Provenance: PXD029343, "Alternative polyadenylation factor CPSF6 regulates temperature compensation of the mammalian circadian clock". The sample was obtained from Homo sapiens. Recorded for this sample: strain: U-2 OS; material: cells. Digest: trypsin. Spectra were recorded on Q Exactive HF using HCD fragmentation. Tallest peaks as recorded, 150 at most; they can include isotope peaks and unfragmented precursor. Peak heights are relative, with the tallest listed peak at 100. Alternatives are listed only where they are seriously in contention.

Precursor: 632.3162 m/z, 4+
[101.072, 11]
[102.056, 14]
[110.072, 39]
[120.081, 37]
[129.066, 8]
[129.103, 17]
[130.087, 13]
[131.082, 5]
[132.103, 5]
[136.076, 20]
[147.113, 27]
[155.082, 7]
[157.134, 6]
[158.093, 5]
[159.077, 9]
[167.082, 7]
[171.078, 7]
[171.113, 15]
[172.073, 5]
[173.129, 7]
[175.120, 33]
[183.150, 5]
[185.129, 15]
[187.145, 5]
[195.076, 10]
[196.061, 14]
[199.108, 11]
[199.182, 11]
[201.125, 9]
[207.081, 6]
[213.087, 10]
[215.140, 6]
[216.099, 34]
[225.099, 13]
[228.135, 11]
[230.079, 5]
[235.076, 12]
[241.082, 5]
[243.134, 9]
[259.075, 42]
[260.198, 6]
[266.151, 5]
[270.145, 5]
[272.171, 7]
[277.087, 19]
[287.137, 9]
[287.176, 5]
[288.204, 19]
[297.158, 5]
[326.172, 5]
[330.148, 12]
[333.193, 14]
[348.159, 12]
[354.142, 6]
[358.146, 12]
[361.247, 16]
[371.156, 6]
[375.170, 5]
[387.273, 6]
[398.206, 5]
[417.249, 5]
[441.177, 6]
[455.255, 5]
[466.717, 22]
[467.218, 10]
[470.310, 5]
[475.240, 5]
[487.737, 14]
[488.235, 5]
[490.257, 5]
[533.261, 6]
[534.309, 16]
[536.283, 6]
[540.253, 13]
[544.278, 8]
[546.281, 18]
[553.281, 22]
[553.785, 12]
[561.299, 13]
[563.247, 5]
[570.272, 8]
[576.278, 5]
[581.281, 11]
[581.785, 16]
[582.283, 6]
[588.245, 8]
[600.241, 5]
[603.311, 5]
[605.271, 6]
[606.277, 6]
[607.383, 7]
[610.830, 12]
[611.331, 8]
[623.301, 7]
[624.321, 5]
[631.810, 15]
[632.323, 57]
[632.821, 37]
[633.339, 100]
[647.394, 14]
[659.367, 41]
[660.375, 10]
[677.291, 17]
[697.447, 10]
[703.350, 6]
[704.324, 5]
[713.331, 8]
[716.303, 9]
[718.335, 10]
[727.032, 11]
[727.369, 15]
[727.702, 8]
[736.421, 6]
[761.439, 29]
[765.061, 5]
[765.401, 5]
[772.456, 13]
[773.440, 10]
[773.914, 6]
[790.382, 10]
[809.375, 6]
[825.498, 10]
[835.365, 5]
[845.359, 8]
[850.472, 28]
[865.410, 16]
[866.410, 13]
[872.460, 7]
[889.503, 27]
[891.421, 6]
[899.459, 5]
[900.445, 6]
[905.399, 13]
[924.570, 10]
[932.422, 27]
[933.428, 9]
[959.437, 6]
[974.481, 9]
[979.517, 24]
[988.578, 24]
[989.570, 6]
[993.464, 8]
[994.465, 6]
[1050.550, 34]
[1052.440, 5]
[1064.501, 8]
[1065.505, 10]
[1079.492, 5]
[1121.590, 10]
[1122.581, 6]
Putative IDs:
* M[Oxidation]SIASSHGGHPLDVPDHIIAYHR	good
Mods: oxidation on M1 | Molecular formula: C110H168N34O33S | Calculated monoisotopic mass: 2525.2234 Da | Intensity explained: 18% | Bonds covered: 11 of 22 | Source protein: Sickle tail protein homolog (KIAA1217, Q5T5P2) | Protein positions: 404-426 | Species: Homo sapiens | Precursor neutral mass: 2525.236 Da
Assignments: 175.12 is y1; 475.24 is y3; 546.28 is y4; 659.37 is y5; 772.46 is y6; 455.26 is y7++; 1121.59 is y9; 561.30 is y9++; 610.83 is y10++; 703.35 is y19+++; 727.03 is y20+++; 235.08 is b2; 348.16 is b3; 809.38 is b16++; 623.30 is b18+++; 158.09 is y1-NH3; 171.08 is b2-CH4SO; 330.15 is b3-H2O; 207.08 is a2; 110.07 is immonium H; 136.08 is immonium Y; 611.33 is y10++ isotope; 660.38 is y5 isotope; 727.37 is y20+++ isotope; 727.70 is y20+++ 2nd isotope
Another precursor seems to contribute: EM[Oxidation]VQNLM[Oxidation]VLR (2+), giving 277.09 is b2; 288.20 is y2; 387.27 is y3; 534.31 is y4; 647.39 is y5; 761.44 is y6